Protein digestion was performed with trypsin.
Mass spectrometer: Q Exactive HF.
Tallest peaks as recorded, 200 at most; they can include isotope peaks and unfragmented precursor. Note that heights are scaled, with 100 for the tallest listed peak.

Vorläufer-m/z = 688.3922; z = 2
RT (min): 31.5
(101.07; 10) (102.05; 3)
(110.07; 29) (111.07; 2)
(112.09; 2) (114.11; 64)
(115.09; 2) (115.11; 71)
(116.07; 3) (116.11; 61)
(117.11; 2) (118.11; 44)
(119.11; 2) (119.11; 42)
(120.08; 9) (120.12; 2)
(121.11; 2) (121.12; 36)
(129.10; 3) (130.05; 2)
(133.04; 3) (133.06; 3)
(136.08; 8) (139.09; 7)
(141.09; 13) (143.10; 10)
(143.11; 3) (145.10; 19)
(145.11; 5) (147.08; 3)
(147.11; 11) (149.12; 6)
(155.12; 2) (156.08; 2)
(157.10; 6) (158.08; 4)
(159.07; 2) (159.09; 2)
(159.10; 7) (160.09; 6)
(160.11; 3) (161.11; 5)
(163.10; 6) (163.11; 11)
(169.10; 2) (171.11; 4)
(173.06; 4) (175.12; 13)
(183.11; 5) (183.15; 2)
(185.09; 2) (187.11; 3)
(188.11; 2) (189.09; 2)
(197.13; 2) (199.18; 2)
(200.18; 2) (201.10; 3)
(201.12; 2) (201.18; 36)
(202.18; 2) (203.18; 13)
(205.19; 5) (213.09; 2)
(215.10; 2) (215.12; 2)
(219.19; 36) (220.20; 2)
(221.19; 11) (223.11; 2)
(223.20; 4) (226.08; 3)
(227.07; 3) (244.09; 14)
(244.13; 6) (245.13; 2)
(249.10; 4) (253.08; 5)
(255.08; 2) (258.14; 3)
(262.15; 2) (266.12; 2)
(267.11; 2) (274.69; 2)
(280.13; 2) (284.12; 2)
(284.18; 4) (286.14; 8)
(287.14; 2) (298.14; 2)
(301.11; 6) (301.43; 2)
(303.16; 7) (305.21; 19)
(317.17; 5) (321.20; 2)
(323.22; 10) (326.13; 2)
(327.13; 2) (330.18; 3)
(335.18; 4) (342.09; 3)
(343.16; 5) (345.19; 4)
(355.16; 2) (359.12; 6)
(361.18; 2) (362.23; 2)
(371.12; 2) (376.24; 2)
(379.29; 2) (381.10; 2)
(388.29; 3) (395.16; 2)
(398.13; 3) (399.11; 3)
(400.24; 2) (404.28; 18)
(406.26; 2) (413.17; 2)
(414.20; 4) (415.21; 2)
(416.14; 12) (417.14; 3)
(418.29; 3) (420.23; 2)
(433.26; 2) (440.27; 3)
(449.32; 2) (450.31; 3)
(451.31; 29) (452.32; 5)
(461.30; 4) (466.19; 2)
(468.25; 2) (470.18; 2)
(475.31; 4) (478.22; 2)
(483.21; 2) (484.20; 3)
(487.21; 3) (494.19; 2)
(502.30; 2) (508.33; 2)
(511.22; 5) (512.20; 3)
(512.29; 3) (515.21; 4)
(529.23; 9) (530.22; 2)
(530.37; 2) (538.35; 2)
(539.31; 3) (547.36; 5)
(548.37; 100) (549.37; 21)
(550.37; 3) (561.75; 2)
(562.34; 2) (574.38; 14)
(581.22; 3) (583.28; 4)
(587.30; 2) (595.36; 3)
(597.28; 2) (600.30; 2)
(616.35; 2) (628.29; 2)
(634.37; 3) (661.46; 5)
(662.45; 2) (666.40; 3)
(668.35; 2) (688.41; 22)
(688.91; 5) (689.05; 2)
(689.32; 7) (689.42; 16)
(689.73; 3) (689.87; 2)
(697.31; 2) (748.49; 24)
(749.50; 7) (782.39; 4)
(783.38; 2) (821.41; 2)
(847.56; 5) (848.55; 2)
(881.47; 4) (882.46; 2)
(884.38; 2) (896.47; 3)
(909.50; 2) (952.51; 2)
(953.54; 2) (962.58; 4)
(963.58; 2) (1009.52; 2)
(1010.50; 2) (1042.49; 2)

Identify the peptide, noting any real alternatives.
IGDQDVSLPK(itraq8) [secure, 99%]

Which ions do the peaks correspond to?
101.07 immonium Q | 114.11 reporter | 115.11 reporter | 116.11 reporter | 117.11 reporter | 118.11 reporter | 119.11 reporter | 119.11 reporter | 120.12 reporter | 121.11 reporter | 121.12 reporter | 171.11 b2 | 258.14 a3 | 286.14 b3 | 301.11 int GDQ | 343.16 int QDV | 359.12 int DQD | 414.20 b4 | 416.14 int GDQD | 417.14 int GDQD isotope | 451.31 y1 | 452.32 y1 isotope | 511.22 b5-H2O | 512.20 b5-NH3 | 529.23 b5 | 548.37 y2 | 549.37 y2 isotope | 550.37 y2 2nd isotope | 628.29 b6 | 661.46 y3 | 697.31 b7-H2O | 748.49 y4 | 847.56 y5 | 848.55 y5 isotope | 962.58 y6 | 963.58 y6 isotope